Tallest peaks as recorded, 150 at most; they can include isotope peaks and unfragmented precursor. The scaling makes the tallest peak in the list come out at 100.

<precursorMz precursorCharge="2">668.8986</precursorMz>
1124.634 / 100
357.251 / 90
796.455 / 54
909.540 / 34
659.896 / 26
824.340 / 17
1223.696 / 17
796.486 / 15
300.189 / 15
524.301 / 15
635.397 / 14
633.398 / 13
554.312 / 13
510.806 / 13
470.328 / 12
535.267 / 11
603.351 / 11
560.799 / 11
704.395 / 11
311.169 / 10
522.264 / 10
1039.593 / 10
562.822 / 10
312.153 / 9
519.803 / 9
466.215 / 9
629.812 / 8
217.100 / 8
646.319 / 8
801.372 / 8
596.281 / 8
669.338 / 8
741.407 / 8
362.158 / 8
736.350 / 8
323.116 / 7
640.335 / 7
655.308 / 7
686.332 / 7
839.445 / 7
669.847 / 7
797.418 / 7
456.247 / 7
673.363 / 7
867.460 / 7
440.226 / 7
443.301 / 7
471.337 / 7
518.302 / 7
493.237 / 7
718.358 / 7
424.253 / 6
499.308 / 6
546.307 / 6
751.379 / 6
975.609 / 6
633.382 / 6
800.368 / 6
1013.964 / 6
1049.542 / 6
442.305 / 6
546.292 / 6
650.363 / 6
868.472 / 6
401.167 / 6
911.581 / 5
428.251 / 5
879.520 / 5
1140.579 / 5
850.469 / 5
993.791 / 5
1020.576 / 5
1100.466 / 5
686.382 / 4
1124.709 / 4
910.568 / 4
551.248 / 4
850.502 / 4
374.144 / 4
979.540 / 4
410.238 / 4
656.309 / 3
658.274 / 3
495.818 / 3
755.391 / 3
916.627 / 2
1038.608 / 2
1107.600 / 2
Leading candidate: LVSQLYYLPIK [0.99]
Mods: none
Formula: C66H105N13O16
Precursor mass error: +1.8 ppm
Share of listed intensity explained: 49%
Bond coverage: 8 of 10
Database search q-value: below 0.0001
Taxon: Flavobacterium johnsoniae
Peak assignments:
m/z 300.189: b3+
m/z 357.251: y3+
m/z 410.238: b4-H2O+
m/z 428.251: b4+
m/z 470.328: y4+
m/z 524.301: b5-NH3+
m/z 554.312: y9-NH3++
m/z 562.822: y9++
m/z 603.351: y10-H2O++
m/z 633.398: y5+
m/z 659.896: prec-H2O++
m/z 686.382: b6-H2O+
m/z 704.395: b6+
m/z 796.455: y6+
m/z 867.460: b7+
m/z 909.540: y7+
m/z 1020.576: y8-NH3+
m/z 1107.600: y9-NH3+
m/z 1124.634: y9+
m/z 1223.696: y10+

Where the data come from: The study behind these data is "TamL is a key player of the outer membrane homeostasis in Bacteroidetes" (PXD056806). The sample was sourced from Flavobacterium johnsoniae. Experimental condition: medium: CYE medium. Proteolysis was carried out with trypsin. Spectra were acquired on timsTOF Pro.